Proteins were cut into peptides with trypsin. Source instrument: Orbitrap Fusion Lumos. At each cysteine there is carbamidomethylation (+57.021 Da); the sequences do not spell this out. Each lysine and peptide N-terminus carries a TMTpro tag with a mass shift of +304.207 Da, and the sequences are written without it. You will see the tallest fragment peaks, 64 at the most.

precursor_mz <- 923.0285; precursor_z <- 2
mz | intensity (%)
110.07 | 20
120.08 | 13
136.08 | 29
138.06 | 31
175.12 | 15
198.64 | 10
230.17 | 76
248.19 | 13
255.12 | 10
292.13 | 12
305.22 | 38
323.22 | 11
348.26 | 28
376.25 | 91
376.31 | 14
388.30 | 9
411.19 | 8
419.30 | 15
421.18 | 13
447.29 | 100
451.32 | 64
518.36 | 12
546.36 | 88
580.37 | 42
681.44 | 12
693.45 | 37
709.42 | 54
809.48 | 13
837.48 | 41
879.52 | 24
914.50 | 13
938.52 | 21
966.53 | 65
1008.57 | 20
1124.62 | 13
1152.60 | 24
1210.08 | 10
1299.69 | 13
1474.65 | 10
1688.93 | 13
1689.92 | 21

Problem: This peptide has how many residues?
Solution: 10 residues.

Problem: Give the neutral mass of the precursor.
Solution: Subtract 1.00728 from the m/z and multiply the result by 2: 1844.042 Da.

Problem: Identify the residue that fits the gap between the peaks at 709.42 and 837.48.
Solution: The residue mass of glutamine (Q) is 128.06, which matches the gap of 128.06.

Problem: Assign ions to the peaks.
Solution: 136.08 = immonium Y, 292.13 = int YQ, 305.22 = tag ion, 348.26 = a1+, 376.25 = b1+, 419.30 = a2+, 421.18 = int YQE, 447.29 = b2+, 451.32 = y1+, 518.36 = a3+, 546.36 = b3+, 580.37 = y2+, 693.45 = y3+, 709.42 = b4+, 809.48 = a5+, 837.48 = b5+, 879.52 = y4+, 938.52 = a6+, 966.53 = b6+, 1008.57 = y5+, 1152.60 = b7+, 1299.69 = y7+

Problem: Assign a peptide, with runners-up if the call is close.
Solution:
1. AAVYQEWLEK, 99%

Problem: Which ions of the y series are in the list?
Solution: y1, y2, y3, y4, y5 and y7.

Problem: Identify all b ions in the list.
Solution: b1, b2, b3, b4, b5, b6 and b7.